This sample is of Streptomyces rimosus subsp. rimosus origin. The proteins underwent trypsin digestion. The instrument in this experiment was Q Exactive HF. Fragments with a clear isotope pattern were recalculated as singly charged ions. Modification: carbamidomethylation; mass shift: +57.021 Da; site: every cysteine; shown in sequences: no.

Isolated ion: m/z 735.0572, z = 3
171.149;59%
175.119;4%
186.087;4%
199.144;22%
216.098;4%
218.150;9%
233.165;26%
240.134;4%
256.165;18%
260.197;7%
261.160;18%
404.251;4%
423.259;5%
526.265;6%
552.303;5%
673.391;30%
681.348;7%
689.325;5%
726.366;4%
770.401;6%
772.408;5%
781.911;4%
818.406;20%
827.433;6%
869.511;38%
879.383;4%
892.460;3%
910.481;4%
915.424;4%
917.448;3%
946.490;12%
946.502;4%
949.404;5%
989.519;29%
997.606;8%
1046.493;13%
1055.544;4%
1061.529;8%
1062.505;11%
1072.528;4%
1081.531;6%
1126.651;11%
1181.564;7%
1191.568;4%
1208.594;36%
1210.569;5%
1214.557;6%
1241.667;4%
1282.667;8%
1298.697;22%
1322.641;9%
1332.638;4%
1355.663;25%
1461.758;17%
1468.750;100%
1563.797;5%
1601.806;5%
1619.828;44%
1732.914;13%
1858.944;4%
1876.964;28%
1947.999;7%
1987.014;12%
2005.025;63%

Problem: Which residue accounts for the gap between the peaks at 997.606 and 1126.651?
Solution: Difference 129.045, in line with glutamate (E) (residue mass 129.043).

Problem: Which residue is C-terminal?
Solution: Lysine, written K.

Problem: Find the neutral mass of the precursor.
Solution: Using (m/z − 1.00728) × 3, the mass is 2202.150 Da.

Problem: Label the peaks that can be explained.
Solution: 171.149 a2, 186.087 internal GAG, 199.144 b2, 216.098 internal AGS, 218.150 y2, 256.165 b3, 404.251 y4, 673.391 y7, 781.911 y15++, 869.511 y9, 910.481 y18++, 997.606 y10, 1126.651 y11, 1241.667 y12, 1298.697 y13, 1461.758 y14, 1601.806 y16-H2O, 1619.828 y16, 1732.914 y17, 1858.944 y19-H2O, 1876.964 y19, 1947.999 y20, 1987.014 y21-H2O, 2005.025 y21

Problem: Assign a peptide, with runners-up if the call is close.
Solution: VVGAGSLGTYGDEKPVPTASVAK
Posterior probability: 99%

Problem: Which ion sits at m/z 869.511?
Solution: Ion y9 is the peak at m/z 869.511: the last 9 residues (PVPTASVAK), charge 1+.

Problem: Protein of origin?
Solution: D-alanyl-D-alanine carboxypeptidase DacF (dacF, A0ABY3Z4N3), residues 597 to 619.

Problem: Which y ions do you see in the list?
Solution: y2, y4, y7, y9, y10, y11, y12, y13, y14, y15, y16, y17, y18, y19, y20 and y21.